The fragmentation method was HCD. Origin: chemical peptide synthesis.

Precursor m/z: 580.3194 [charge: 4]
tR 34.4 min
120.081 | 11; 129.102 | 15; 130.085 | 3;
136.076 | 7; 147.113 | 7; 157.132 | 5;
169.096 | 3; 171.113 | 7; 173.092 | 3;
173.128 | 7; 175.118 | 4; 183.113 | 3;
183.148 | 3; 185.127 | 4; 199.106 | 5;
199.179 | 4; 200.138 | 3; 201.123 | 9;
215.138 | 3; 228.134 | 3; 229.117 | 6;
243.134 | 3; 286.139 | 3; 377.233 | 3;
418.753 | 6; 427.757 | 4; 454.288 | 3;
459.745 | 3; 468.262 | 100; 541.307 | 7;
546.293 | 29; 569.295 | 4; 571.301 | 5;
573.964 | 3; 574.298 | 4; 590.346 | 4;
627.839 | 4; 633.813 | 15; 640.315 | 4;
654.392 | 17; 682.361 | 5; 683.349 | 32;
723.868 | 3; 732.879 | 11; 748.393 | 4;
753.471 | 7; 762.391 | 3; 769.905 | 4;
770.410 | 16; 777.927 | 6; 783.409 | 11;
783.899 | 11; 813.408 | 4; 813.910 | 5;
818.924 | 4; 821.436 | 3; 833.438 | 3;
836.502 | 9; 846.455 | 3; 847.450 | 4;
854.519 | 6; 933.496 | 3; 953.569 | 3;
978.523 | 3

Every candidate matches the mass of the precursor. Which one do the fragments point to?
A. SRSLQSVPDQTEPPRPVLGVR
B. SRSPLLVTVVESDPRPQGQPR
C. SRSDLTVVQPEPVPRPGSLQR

B, peptide SRSPLLVTVVESDPRPQGQPR. Matched b and y ion counts: 2 for A, 15 for B and 1 for C.

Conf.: secure
Peak annotations:
- 175.118: y(1)
- 682.361: y(6)
- 468.262: y(8)^2
- 569.295: y(10)^2
- 633.813: y(11)^2
- 683.349: y(12)^2
- 732.879: y(13)^2
- 783.409: y(14)^2
- 541.307: b(5)
- 654.392: b(6)
- 753.471: b(7)
- 377.233: b(7)^2
- 854.519: b(8)
- 427.757: b(8)^2
- 953.569: b(9)
- 821.436: y(7)-17
- 459.745: y(8)-17^2
- 723.868: y(13)-18^2
- 836.502: b(8)-18
- 418.753: b(8)-18^2
- 173.128: int VT-28
- 183.113: int VT-18
- 201.123: int VT
- 229.117: int VE